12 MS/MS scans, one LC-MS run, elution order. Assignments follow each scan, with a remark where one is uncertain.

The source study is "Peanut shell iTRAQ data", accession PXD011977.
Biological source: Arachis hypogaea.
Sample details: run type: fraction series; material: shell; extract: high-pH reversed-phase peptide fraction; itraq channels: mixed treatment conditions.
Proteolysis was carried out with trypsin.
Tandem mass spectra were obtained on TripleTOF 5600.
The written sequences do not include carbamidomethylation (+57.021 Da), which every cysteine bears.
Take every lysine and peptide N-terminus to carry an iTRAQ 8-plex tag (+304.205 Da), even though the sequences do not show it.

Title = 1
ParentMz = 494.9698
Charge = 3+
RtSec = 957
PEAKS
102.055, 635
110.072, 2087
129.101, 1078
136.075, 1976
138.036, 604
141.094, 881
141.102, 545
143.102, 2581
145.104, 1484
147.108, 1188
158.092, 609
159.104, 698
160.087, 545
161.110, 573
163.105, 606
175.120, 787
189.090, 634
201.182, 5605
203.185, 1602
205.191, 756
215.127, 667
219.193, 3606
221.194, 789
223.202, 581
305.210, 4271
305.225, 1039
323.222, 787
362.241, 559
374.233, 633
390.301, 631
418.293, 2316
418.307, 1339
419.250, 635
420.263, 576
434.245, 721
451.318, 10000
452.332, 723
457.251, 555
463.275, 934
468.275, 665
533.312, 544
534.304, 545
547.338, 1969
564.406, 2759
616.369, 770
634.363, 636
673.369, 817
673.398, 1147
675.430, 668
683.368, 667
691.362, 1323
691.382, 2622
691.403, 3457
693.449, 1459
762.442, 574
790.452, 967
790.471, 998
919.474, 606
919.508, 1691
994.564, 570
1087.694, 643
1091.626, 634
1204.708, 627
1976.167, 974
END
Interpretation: LESGVELK
Conf.: near certain, 99%
Bond coverage: 7 of 7
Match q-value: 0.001
Fragment ions:
- 451.32: y1
- 691.40: b4
- 564.41: y2
- 418.29: b1
- 547.34: b2
- 919.51: b6
- 693.45: y3
- 790.45: b5
- 616.37: b3-18
- 675.43: y3-18
- 634.36: b3
- 102.06: Imm-E
- 390.30: a1
- 533.31: y7^2

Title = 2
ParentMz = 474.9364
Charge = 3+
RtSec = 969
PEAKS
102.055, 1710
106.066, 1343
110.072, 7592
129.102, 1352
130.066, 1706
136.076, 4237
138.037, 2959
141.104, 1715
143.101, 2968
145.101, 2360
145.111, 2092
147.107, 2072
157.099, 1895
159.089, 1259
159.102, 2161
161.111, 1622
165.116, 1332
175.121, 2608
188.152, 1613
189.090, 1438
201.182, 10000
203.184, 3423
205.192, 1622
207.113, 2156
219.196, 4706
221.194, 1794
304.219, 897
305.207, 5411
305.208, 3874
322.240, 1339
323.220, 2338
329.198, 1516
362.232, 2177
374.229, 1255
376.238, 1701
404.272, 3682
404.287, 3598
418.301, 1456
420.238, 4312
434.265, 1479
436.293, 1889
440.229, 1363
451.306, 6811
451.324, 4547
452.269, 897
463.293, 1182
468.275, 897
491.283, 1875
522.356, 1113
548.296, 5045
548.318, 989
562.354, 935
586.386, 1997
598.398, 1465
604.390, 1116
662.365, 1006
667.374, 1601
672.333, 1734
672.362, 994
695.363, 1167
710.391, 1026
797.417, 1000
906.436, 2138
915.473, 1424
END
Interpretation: DAGFEFK as its M+1 isotope
Conf.: likely, 75%
Fragment ions:
- 548.30: b3
- 451.32: y1
- 420.24: b1
- 491.28: b2
- 102.06: Imm-E
- 667.37: a4
- 598.40: y2
- 695.36: b4
- 710.39: y3-17

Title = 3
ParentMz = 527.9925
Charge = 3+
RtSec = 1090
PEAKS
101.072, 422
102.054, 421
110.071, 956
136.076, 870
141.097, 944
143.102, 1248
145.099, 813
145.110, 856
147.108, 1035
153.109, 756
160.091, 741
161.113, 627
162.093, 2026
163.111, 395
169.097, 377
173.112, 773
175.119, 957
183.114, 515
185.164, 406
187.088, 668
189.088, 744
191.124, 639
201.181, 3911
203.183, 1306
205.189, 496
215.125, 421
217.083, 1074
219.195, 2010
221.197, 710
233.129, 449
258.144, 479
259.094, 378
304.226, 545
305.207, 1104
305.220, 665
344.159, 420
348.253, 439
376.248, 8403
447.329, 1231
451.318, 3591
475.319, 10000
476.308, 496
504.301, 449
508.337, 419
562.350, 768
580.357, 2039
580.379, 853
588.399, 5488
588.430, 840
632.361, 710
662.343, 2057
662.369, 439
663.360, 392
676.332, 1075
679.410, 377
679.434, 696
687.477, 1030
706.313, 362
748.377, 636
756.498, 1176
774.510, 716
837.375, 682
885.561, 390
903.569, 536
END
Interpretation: AVIVSEVEK
Conf.: near certain, 99%
Bond coverage: 8 of 8
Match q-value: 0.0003
Fragment ions:
- 475.32: b2
- 376.25: b1
- 588.40: b3
- 451.32: y1
- 580.36: y2
- 447.33: a2
- 756.50: b5-18
- 217.08: int(SE)
- 687.48: b4
- 562.35: y2-18
- 189.09: int(SE-28)
- 774.51: b5
- 679.43: y3
- 348.25: a1
- 102.05: Imm-E

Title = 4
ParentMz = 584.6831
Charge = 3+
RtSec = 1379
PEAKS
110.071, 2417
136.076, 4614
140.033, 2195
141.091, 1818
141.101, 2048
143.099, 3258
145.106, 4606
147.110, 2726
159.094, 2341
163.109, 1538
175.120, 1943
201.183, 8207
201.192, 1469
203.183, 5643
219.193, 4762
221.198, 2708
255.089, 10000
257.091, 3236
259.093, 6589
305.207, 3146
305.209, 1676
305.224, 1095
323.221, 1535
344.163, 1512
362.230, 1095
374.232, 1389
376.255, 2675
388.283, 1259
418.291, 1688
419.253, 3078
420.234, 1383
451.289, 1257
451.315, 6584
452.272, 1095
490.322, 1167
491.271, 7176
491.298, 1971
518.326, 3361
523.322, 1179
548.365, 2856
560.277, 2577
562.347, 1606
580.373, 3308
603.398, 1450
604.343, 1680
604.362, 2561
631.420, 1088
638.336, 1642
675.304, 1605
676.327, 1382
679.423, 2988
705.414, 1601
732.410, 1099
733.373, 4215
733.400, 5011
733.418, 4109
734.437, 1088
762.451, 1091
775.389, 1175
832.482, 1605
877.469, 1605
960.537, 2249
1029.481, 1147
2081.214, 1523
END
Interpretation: ADLEVQLVEK
Conf.: near certain, 99%
Bond coverage: 8 of 9
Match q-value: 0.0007
Fragment ions:
- 491.27: b2
- 451.32: y1
- 733.40: b4
- 679.42: y3
- 376.26: b1
- 604.36: b3
- 960.54: b6
- 562.35: y2-18
- 832.48: b5
- 452.27: y5-17^2

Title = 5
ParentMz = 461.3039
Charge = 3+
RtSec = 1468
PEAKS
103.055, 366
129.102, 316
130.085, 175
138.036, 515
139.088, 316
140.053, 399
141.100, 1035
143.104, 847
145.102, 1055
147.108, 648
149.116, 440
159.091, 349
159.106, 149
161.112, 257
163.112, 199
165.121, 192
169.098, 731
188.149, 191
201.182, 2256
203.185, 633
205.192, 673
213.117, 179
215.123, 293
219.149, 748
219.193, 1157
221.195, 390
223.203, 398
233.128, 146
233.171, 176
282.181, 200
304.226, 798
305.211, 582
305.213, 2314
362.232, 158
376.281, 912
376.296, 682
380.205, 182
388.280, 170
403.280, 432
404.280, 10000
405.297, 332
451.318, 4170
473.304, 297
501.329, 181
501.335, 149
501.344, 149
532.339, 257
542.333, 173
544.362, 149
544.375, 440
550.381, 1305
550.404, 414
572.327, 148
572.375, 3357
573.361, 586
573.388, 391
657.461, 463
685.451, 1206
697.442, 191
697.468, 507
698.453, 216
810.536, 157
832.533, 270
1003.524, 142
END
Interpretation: VPAIFVK
Conf.: near certain, 99%
Bond coverage: 6 of 6
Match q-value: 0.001
Fragment ions:
- 404.28: b1
- 451.32: y1
- 572.38: b3
- 305.21: intact tag
- 550.38: y2
- 685.45: b4
- 141.10: int(PA-28)
- 376.28: a1
- 169.10: int(PA)
- 657.46: a4
- 544.38: a3
- 832.53: b5
- 282.18: int(PAI)
- 697.44: y3
- 810.54: y4
- 501.34: b2

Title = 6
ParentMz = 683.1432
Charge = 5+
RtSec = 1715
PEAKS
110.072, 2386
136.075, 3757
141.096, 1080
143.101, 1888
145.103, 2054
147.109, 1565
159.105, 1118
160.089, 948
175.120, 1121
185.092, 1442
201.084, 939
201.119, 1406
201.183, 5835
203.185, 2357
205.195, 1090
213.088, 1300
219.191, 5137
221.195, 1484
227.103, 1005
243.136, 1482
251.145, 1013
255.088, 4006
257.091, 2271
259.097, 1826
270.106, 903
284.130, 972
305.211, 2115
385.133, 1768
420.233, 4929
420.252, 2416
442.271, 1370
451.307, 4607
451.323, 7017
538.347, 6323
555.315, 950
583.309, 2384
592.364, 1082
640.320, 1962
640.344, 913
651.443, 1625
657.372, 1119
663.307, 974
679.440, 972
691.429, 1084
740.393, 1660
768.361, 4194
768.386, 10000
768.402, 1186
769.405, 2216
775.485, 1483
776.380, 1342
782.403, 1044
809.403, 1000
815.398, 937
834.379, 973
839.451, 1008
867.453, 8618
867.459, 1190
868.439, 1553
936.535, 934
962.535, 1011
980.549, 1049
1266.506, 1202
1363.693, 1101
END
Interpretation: DYGQVIEASPDGDEFGPHDAQLDLSK
Conf.: very likely, 90%
Bond coverage: 9 of 25
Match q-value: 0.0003
Taxon: Arachis hypogaea
Fragment ions:
- 768.39: b4
- 867.45: b5
- 451.32: y1
- 538.35: y2
- 420.23: b1
- 136.08: Imm-Y
- 110.07: Imm-H
- 583.31: b2
- 305.21: intact tag
- 640.32: b3
- 740.39: a4
- 651.44: y3
- 980.55: b6
- 962.54: b6-18
- 555.32: a2

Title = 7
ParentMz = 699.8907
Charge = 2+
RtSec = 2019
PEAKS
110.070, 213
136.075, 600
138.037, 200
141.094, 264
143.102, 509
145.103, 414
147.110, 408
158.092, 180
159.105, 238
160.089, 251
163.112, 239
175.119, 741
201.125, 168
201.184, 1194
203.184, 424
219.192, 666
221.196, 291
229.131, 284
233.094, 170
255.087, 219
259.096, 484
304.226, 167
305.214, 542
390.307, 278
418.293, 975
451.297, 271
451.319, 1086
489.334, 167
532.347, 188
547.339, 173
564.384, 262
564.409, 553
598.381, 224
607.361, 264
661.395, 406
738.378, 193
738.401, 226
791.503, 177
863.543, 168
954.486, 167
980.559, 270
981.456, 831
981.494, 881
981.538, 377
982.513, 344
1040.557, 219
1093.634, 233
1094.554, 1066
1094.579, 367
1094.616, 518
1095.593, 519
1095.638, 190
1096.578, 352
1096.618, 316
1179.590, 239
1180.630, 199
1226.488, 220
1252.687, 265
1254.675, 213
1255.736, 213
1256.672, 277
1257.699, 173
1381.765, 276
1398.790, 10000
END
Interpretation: INEMFTIAR
Conf.: very likely, 90%
Bond coverage: 6 of 8
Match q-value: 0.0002
Fragment ions:
- 1398.79: precursor
- 418.29: b1
- 981.49: y8
- 175.12: y1
- 305.21: intact tag
- 661.40: b3
- 229.13: y2-17
- 390.31: a1
- 607.36: y5
- 738.40: y6
- 1040.56: b6
- 532.35: b2
- 158.09: y1-17

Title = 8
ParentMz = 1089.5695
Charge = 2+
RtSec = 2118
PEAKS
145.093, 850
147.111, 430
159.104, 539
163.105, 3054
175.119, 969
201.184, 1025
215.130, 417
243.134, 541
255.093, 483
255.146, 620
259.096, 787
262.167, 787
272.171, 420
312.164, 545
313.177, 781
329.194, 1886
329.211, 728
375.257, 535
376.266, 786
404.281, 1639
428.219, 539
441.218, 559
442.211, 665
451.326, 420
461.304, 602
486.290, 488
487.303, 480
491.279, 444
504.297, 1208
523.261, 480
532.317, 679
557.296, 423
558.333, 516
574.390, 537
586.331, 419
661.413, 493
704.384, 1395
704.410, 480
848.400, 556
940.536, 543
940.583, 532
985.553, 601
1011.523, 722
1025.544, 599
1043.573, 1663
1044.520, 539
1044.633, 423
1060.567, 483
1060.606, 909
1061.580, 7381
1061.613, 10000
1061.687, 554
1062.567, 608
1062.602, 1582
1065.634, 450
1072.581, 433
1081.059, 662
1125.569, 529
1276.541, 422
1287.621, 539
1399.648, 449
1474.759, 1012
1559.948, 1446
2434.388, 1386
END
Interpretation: VGLSGALYYMDGSSQAVR
Conf.: very likely, 90%
Bond coverage: 8 of 17
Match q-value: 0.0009
Fragment ions:
- 404.28: b1
- 1474.76: b11
- 175.12: y1
- 1081.06: precursor-17^2
- 461.30: b2
- 574.39: b3
- 661.41: b4
- 1065.63: b8
- 1276.54: y11

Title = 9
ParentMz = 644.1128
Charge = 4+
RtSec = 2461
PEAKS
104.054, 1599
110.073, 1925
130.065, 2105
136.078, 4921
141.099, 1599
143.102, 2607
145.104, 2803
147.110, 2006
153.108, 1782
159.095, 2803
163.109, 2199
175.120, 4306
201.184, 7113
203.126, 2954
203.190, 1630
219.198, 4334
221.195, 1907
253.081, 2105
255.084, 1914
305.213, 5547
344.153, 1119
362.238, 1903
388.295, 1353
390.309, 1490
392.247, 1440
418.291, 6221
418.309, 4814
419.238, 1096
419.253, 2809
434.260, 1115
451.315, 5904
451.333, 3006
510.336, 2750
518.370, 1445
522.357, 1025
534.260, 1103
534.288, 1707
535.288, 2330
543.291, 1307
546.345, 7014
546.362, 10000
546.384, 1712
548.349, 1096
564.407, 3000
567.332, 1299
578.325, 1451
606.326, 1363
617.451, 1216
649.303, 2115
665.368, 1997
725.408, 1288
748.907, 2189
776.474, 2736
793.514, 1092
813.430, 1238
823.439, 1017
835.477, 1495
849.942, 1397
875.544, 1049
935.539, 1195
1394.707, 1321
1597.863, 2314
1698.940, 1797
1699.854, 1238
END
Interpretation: IQVMVTTGGTSLKDDIMR
Conf.: near certain, 99%
Bond coverage: 10 of 17
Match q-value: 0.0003
Fragment ions:
- 546.36: b2
- 418.29: b1
- 305.21: intact tag
- 175.12: y1
- 776.47: b4
- 1597.86: y12
- 748.91: y11^2
- 649.30: y5
- 1698.94: y13
- 104.05: Imm-M
- 390.31: a1
- 518.37: a2
- 849.94: y13^2
- 534.26: y4
- 419.24: y3
- 875.54: b5

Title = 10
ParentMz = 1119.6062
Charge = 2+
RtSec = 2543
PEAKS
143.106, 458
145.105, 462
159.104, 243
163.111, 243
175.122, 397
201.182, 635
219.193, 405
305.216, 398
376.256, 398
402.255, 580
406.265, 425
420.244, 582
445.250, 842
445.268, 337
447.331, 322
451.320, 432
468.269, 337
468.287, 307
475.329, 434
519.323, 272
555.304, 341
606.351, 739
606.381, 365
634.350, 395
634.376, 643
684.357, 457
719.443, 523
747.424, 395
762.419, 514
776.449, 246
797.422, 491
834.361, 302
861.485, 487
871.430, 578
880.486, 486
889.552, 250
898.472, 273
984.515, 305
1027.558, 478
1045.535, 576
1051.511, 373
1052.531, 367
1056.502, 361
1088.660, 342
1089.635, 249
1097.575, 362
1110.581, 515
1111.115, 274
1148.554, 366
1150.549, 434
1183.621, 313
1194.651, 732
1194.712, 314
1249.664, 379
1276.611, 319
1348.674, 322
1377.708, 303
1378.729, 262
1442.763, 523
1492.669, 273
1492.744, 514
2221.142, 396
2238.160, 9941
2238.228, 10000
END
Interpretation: TIDQVQVVGSSFLDAAQR
Conf.: very likely, 90%
Bond coverage: 7 of 17
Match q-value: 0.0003
Fragment ions:
- 445.25: y4
- 634.38: b3
- 1110.58: precursor-18^2
- 762.42: b4
- 861.49: b5
- 406.27: b1
- 1249.66: y12
- 1051.51: y10
- 606.38: a3
- 1377.71: y13

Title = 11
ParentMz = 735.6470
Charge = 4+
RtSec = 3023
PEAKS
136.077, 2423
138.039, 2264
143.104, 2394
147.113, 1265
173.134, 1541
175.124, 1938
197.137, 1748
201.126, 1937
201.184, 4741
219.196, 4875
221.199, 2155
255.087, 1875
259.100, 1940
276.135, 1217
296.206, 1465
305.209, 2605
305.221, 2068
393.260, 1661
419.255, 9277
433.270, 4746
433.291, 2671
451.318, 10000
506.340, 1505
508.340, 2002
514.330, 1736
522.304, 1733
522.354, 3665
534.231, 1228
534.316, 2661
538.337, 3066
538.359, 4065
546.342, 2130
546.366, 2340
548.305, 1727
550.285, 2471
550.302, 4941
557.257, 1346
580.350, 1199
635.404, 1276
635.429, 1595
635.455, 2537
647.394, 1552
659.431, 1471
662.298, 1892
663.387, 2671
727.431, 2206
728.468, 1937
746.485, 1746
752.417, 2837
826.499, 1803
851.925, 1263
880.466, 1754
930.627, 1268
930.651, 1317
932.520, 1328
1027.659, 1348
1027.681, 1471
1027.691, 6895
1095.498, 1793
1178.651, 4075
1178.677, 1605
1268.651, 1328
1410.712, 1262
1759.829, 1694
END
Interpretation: QILSLGAGFDTTYFQLQDEGK
Conf.: very likely, 90%
Bond coverage: 8 of 20
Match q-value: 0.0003
Taxon: Arachis hypogaea
Fragment ions:
- 451.32: y1
- 433.27: b1
- 752.42: y4
- 136.08: Imm-Y
- 546.37: b2
- 508.34: y2
- 728.47: b4-18
- 880.47: y5
- 746.49: b4
- 659.43: b3

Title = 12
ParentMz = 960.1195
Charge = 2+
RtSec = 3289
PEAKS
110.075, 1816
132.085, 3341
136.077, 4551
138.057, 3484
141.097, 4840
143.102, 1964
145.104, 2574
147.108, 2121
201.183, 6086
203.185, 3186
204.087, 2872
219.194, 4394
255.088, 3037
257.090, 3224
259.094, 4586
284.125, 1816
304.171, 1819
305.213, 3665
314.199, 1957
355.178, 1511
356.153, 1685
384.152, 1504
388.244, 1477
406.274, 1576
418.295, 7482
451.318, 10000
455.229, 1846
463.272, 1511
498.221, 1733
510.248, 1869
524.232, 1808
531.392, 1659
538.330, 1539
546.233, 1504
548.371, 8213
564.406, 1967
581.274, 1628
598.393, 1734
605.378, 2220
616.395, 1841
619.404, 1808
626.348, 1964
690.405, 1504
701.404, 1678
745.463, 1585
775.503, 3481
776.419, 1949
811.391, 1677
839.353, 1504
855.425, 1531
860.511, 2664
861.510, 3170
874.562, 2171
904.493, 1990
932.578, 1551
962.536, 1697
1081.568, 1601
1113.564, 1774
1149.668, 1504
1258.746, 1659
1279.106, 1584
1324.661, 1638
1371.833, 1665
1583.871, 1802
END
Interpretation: ILLETLAAELPK
Conf.: very likely, 90%
Bond coverage: 6 of 11
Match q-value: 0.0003
Fragment ions:
- 451.32: y1
- 548.37: y2
- 418.30: b1
- 305.21: intact tag
- 874.56: b5
- 1371.83: b10
- 1258.75: b9
- 932.58: y6